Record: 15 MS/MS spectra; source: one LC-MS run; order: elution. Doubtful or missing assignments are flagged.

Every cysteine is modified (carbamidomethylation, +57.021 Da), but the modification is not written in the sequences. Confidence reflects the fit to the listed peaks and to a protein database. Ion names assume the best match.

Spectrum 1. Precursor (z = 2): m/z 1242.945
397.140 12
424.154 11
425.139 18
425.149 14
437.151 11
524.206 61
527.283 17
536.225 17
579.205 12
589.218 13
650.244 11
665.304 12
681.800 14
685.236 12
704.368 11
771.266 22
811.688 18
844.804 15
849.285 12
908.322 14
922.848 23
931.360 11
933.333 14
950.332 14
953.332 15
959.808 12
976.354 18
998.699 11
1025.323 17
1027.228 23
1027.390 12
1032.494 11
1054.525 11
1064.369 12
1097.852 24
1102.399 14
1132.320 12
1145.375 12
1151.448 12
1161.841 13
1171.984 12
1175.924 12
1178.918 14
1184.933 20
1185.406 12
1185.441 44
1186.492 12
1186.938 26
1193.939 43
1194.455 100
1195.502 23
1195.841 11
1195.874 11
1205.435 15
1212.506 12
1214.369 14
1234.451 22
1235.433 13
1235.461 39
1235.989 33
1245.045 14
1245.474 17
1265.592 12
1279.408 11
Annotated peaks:
ion	m/z
b4	425.139
b5	524.206
b7	771.266
y16-NH3++	849.285
y8	950.332
b19++	976.354
y22++	1185.441
prec-H3PO4++	1193.939
prec-NH3++	1234.451
Rank 1: DGDHVCSPTGPASSS(+79.97)GEDDDEDR
Assignment confidence: 35%
Alternatives: DGDHVCSPTGPAS(+79.97)SSGEDDDEDR (confidence 20%); DGDHVCSPTGPASS(+79.97)SGEDDDEDR (confidence 20%); DGDHVCSPT(+79.97)GPASSSGEDDDEDR (confidence 5%)
Localization is not certain.

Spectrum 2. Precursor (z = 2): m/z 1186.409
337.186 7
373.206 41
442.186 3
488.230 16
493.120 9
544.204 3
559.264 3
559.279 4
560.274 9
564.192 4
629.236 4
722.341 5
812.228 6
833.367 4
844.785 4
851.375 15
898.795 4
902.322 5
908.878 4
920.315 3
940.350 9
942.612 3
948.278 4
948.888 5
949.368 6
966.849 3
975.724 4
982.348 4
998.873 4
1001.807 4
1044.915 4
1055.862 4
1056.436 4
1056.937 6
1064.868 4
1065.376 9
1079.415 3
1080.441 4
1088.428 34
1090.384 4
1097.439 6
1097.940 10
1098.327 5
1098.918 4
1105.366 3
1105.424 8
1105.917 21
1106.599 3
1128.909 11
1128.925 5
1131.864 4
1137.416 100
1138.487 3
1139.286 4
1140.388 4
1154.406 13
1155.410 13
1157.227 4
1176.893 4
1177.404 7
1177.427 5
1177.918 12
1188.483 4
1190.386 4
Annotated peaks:
ion	m/z
y3	373.206
y4	488.230
b4	493.120
y5	559.279
y6	722.341
b7-H3PO4	812.228
y7-H2O	833.367
y7	851.375
y15++	940.350
y16-H3PO4++	948.888
prec-H3PO4++	1137.416
prec-CH4SO++	1154.406
prec-H2O++	1177.404
prec-NH3++	1177.918
y10	1188.483
Rank 1: M(+15.99)DDDSYS(+79.97)HHS(+79.97)GLEYADPEK
Assignment confidence: 45%
Alternatives: M(+15.99)DDDS(+79.97)YSHHS(+79.97)GLEYADPEK (confidence 40%); M(+15.99)DDDSY(+79.97)SHHS(+79.97)GLEYADPEK (confidence 10%)
Localization is not certain.

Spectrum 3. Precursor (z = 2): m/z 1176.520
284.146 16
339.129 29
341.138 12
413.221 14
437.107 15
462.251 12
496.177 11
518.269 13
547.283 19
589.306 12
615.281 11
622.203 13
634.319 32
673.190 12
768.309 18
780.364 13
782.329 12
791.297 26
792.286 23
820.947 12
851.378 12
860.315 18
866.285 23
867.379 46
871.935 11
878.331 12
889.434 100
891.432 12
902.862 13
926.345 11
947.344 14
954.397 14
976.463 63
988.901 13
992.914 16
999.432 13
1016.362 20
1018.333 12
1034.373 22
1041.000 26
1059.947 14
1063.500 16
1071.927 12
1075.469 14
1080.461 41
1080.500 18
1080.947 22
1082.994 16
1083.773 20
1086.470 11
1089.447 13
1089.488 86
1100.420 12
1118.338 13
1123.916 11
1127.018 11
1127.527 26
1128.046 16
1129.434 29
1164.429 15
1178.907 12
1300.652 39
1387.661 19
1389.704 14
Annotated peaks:
ion	m/z
internal-PGDS(+79.97)	437.107
y5	547.283
y6	634.319
b9-H3PO4	768.309
b9	866.285
b10-H3PO4	867.379
y9	889.434
b10-H2O	947.344
b11-H3PO4	954.397
y10	976.463
b11-H2O	1034.373
y22-H2O++	1080.500
y22++	1089.488
prec-H3PO4++	1127.527
y13	1300.652
y14	1387.661
Rank 1: SSPGDS(+79.97)PSAVSPNLSPSASPTSSR
Assignment confidence: 45%
Alternatives: SSPGDSPS(+79.97)AVSPNLSPSASPTSSR (confidence 30%); S(+79.97)SPGDSPSAVSPNLSPSASPTSSR (confidence 10%)
Localization is not certain.

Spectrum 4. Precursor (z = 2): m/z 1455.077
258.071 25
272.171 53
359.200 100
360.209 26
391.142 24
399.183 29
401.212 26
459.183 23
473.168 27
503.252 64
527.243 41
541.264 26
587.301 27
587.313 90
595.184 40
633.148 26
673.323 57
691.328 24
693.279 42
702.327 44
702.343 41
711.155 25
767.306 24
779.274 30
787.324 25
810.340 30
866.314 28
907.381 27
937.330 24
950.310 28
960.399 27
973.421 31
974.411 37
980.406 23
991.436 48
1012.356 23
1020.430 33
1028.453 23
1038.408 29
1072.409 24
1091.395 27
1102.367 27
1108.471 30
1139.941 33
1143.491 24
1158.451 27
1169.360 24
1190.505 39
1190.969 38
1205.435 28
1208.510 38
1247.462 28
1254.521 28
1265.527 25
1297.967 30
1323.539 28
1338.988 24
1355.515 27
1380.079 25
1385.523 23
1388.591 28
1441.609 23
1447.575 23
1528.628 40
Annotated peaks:
ion	m/z
y2	272.171
y3	359.200
internal-SSTD	391.142
b4-NH3	399.183
b5	503.252
y5	587.313
b7-H2O	673.323
b7	691.328
y6	702.343
y18-NH3++	960.399
y9-H2O	973.421
y9-NH3	974.411
y9	991.436
b11-H2O	1205.435
y23++	1247.462
b15-H3PO4	1441.609
y14	1528.628
Rank 1: SISQSSTDS(+79.97)YSSAASYTDSSDDEVSPR
Assignment confidence: 20%
Alternatives: SISQSSTDSYS(+79.97)SAASYTDSSDDEVSPR (confidence 15%); SISQSSTDSYSS(+79.97)AASYTDSSDDEVSPR (confidence 10%); SISQSSTDSY(+79.97)SSAASYTDSSDDEVSPR (confidence 10%)
Localization is not certain.

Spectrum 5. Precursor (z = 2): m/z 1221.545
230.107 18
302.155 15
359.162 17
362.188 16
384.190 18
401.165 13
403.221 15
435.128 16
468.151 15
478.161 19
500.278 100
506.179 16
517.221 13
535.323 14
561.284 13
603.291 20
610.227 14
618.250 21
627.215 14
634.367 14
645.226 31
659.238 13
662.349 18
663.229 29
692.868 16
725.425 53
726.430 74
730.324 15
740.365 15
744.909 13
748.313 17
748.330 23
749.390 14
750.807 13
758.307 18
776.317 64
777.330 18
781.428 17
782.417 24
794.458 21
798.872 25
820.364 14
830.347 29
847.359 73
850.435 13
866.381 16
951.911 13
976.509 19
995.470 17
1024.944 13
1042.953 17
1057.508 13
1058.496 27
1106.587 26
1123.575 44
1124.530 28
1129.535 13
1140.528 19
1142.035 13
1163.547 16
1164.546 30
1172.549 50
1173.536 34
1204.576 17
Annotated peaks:
ion	m/z
b3	359.162
y3	403.221
y4	500.278
b6-H2O	645.226
b6	663.229
y6	725.425
a7	748.330
y13-H3PO4++	749.390
b7-H2O	758.307
b7	776.317
y7-H3PO4	794.458
b8-NH3	830.347
b8	847.359
b10	1057.508
y10-H3PO4	1106.587
b11-H3PO4	1140.528
prec-H3PO4++	1172.549
y10	1204.576
Rank 1: TQESCGIAPLT(+79.97)PSQS(+79.97)PKPEVR
Assignment confidence: 85%
Alternatives: nothing close

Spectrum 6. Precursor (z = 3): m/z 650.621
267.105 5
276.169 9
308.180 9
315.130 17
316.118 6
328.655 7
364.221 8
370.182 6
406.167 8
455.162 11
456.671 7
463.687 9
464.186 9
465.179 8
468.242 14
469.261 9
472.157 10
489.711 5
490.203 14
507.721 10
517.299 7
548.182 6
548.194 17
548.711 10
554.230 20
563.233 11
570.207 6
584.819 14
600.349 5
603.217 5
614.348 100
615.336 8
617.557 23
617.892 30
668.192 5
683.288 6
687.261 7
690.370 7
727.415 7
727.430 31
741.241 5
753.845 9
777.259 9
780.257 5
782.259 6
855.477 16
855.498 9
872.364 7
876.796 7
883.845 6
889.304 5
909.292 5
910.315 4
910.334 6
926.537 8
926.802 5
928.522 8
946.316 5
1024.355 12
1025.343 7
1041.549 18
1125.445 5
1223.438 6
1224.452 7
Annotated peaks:
ion	m/z
internal-DAQ	315.130
y6++	364.221
b7-H3PO4++	406.167
b7++	455.162
b8-H3PO4++	463.687
b8-H3PO4++ iso1	464.186
internal-PLEQ	468.242
y4	517.299
b9++	548.194
b10-H3PO4++	563.233
b10-H2O++	603.217
y5	614.348
y6	727.430
y7	855.498
y8	926.537
b8	1024.355
y9	1041.549
b10-H3PO4	1125.445
b10	1223.438
Rank 1: HSQS(+79.97)M(+15.99)IEDAQLPLEQK
Assignment confidence: 50%
Alternatives: HS(+79.97)QSM(+15.99)IEDAQLPLEQK (confidence 40%)
Localization is not certain.

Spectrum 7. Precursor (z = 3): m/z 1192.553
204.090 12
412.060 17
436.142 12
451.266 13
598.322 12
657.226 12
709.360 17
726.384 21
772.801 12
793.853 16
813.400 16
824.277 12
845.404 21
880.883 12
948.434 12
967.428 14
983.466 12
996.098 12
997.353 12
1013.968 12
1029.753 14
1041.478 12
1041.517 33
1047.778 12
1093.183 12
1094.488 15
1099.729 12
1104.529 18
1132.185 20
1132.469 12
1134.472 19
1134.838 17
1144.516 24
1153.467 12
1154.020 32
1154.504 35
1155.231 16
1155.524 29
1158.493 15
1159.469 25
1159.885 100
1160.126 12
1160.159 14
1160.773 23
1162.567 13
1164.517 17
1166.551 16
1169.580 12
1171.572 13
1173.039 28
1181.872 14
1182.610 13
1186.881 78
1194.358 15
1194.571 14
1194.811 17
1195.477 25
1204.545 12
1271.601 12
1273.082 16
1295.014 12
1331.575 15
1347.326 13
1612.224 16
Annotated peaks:
ion	m/z
b6	598.322
b7-NH3	709.360
b7	726.384
b8	813.400
y14++	845.404
b10	1041.517
y9	1104.529
y19-H2O++	1144.516
prec-H3PO4+++	1159.885
b11	1169.580
prec-NH3+++	1186.881
Rank 1: LAGIENQSLDQTPQSHS(+79.97)SEQIQAIKEEEEEK
Assignment confidence: 25%
Alternatives: LAGIENQSLDQTPQSHSS(+79.97)EQIQAIKEEEEEK (confidence 20%); LAGIENQSLDQT(+79.97)PQSHSSEQIQAIKEEEEEK (confidence 10%); LAGIENQSLDQTPQS(+79.97)HSSEQIQAIKEEEEEK (confidence 5%)
Localization is not certain.

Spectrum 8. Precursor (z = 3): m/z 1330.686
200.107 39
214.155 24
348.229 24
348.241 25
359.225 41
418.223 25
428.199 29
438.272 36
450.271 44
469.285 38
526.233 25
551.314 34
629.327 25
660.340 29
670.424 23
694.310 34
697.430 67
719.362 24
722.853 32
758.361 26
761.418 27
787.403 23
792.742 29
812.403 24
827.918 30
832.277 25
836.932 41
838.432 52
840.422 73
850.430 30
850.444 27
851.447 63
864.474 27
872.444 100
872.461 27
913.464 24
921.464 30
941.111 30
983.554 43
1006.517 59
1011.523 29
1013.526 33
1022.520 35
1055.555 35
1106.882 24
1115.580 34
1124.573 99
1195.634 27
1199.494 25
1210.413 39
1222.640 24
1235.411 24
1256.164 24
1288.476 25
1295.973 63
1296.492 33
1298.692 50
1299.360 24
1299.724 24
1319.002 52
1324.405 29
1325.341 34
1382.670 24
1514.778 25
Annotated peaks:
ion	m/z
b7	697.430
b17-H2O++	827.918
b17++	836.932
y7	850.444
b18++	872.444
b10	983.554
y9	1022.520
b22++	1055.555
y22-NH3++	1115.580
Rank 1: TKPLASVTNANTSSTQAAPVAVTTPTVSSGQATPTS(+79.97)PIKK
Assignment confidence: 50%
Alternatives: nothing close

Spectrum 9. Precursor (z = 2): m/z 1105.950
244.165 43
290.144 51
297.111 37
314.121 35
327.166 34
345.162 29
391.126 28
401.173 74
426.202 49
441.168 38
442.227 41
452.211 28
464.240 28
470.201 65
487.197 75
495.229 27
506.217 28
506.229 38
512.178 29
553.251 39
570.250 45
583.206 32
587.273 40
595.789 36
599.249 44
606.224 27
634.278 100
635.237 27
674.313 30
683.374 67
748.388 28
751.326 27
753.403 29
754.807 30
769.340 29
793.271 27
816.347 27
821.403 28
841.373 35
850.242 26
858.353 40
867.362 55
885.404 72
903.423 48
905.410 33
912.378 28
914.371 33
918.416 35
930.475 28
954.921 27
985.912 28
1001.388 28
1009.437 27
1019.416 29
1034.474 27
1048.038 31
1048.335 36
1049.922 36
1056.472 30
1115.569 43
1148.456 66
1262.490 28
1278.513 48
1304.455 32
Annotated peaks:
ion	m/z
y2	244.165
b4-H2O	327.166
internal-QDM(+15.99)	391.126
internal-ASNQ	401.173
y4-CH4SO	442.227
y4	506.229
b6-NH3	570.250
b6	587.273
y5	634.278
b7	674.313
y8-H3PO4	903.423
y7	914.371
y8	1001.388
y9	1148.456
Rank 1: SVASNQSEMEFSS(+79.97)LQDM(+15.99)PK
Assignment confidence: 80%
Alternatives: SVASNQSEMEFS(+79.97)SLQDM(+15.99)PK (confidence 10%)
Localization is not certain.

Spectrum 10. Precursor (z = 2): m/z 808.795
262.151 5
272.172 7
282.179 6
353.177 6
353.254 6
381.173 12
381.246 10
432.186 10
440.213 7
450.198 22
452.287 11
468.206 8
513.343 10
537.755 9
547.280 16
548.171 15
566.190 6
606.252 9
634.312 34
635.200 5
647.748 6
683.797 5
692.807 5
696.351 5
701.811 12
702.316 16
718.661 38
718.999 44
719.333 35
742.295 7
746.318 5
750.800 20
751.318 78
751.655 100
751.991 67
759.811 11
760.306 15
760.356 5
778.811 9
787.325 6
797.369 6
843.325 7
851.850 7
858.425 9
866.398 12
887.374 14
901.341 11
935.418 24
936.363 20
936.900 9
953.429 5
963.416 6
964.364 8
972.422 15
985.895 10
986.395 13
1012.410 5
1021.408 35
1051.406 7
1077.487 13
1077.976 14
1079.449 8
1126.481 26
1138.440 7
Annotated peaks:
ion	m/z
y2	262.151
b4-H3PO4	381.173
b5-H3PO4	468.206
y5	547.280
b5-H2O	548.171
b5	566.190
y6	634.312
b6-H2O	635.200
y12-H3PO4++	647.748
prec-H3PO4++	759.811
prec-H3PO4++ iso1	760.306
y7	797.369
y8-H3PO4	866.398
y9-H3PO4	953.429
y8	964.364
y9	1051.406
y10	1138.440
Rank 1: (-17.03)-QLSS(+79.97)SSS(+79.97)YSGDISR
Assignment confidence: 50%
Alternatives: (-17.03)-QLS(+79.97)SSSS(+79.97)YSGDISR (confidence 45%)
Localization is not certain.

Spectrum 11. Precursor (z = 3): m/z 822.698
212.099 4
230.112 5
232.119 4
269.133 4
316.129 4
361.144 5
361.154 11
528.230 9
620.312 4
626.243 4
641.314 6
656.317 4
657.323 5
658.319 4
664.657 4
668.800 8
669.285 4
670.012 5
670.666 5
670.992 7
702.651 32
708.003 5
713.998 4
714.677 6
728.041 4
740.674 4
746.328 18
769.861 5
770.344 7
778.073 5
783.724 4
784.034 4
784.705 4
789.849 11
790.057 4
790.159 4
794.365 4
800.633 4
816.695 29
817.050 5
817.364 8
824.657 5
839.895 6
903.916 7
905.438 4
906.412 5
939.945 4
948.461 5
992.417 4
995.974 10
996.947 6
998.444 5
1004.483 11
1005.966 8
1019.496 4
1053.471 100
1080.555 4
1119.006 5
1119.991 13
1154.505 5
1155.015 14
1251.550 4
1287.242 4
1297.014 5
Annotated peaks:
ion	m/z
b3	230.112
b4	361.154
internal-P(+15.99)GEEV	528.230
internal-P(+15.99)GEEVL	641.314
y11++	668.800
y19+++	746.328
y13++	789.849
prec-H2O+++	816.695
y6-NH3	817.364
y15++	903.916
y7	905.438
y17++	996.947
y18-H3PO4++	1004.483
y18++	1053.471
y19++	1119.006
y20++	1154.505
y20++ iso1	1155.015
Rank 1: GTAMP(+15.99)GEEVLESSQEALHVT(+79.97)ER
Assignment confidence: 75%
Alternatives: GTAM(+15.99)PGEEVLESSQEALHVT(+79.97)ER (confidence 10%)
Localization is not certain.

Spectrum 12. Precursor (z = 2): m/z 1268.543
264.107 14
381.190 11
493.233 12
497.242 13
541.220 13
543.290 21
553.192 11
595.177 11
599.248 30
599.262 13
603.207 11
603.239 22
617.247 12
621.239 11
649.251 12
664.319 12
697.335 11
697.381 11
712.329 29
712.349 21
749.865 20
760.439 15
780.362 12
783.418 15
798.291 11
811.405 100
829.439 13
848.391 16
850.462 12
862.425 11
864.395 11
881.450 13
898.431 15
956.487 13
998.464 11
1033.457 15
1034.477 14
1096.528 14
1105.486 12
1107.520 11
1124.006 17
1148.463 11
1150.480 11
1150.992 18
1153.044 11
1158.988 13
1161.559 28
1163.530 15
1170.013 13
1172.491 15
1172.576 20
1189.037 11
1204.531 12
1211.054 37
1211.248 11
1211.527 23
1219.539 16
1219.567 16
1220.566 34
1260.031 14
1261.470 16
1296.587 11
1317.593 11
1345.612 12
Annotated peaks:
ion	m/z
b3-H2O	264.107
b6	599.262
y6	697.381
b7	712.349
a8	783.418
b8	811.405
y7	864.395
b9	898.431
y10-H3PO4	1105.486
prec-H3PO4++	1219.567
prec-NH3++	1260.031
Rank 1: HGSMVSLVSGASGYS(+79.97)ATS(+79.97)TSSFKK
Assignment confidence: 25%
Alternatives: HGSMVSLVSGAS(+79.97)GYS(+79.97)ATSTSSFKK (confidence 10%); HGSMVSLVSGASGYSAT(+79.97)S(+79.97)TSSFKK (confidence 10%); HGSMVSLVSGASGYS(+79.97)AT(+79.97)STSSFKK (confidence 5%)
Localization is not certain.

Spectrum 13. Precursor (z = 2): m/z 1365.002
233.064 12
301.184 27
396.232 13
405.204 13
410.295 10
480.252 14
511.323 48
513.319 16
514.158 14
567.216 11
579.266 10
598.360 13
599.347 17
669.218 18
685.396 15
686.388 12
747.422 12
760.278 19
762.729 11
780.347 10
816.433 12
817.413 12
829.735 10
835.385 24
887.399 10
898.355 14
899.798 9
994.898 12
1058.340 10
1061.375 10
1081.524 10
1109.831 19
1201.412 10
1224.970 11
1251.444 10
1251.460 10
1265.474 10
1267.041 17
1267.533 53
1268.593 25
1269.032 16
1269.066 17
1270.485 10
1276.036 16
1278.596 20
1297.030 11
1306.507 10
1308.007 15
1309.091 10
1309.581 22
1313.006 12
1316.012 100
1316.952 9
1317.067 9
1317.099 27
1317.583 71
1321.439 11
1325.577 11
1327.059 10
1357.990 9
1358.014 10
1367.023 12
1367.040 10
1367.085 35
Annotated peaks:
ion	m/z
y3	301.184
y5	511.323
y6	598.360
y7	685.396
b7-H3PO4	760.278
y8	816.433
y16-H3PO4++	887.399
b18++	1109.831
prec-H3PO4++	1316.012
Rank 1: LDS(+79.97)SEMDHS(+79.97)ENEDYTMSSPLPGK
Assignment confidence: 35%
Alternatives: LDSS(+79.97)EMDHS(+79.97)ENEDYTMSSPLPGK (confidence 35%)
Localization is not certain.

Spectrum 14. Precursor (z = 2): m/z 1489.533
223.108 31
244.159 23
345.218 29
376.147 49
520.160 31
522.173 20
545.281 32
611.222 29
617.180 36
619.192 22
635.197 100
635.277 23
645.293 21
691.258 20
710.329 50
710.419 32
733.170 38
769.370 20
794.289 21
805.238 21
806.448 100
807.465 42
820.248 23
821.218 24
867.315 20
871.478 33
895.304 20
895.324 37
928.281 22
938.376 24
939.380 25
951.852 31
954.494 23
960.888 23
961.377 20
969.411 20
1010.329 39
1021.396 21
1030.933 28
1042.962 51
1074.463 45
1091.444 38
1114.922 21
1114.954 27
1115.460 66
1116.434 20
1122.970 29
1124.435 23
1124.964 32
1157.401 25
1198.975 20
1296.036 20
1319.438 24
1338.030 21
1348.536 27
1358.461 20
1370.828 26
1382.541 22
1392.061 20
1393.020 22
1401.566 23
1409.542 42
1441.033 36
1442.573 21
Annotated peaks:
ion	m/z
y3	345.218
internal-YDP	376.147
b5-H3PO4	520.160
b6-H3PO4	635.197
b6	733.170
y7	806.448
b8-H3PO4	895.304
b9-H3PO4	1010.329
y18-H3PO4++	1074.463
y18-NH3++	1114.954
y18-NH3++ iso1	1115.460
b10-H3PO4	1157.401
Rank 1: DGDS(+79.97)YDPYDFSDT(+79.97)EEEM(+15.99)PQVHTPK
Assignment confidence: 45%
Alternatives: DGDS(+79.97)YDPYDFS(+79.97)DTEEEM(+15.99)PQVHTPK (confidence 45%)
Localization is not certain.

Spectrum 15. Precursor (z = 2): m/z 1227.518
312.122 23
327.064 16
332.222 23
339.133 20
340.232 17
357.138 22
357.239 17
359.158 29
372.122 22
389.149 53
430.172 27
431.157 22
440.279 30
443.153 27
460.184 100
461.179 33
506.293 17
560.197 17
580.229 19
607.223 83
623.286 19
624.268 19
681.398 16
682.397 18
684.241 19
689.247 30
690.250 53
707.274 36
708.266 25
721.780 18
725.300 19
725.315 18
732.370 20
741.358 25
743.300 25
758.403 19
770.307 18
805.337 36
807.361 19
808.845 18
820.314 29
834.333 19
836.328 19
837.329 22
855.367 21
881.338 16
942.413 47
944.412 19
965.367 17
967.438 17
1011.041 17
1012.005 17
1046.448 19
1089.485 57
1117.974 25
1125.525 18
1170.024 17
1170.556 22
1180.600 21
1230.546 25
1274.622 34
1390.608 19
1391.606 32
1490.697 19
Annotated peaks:
ion	m/z
internal-TQE	359.158
b3-NH3	372.122
b3	389.149
y4-H3PO4	440.279
b4-NH3	443.153
b4	460.184
b5	607.223
b6-H2O	690.250
b6	708.266
b7	836.328
y8	942.413
b8	965.367
y9	1089.485
y12	1390.608
y12 iso1	1391.606
Rank 1: MQEAM(+15.99)TQEVSDVFSDTTT(+79.97)PIK
Assignment confidence: 85%
Alternatives: MQEAM(+15.99)TQEVSDVFSDT(+79.97)TTPIK (confidence 5%); MQEAM(+15.99)TQEVSDVFSDTT(+79.97)TPIK (confidence 5%)
Localization is not certain.

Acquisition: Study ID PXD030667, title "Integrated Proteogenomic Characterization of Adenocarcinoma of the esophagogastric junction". The sample was sourced from Homo sapiens. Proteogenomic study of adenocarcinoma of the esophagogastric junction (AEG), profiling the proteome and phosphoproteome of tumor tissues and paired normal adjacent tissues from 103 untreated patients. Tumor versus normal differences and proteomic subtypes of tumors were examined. Enzymatic digestion was performed using trypsin. Acquired on autoflex.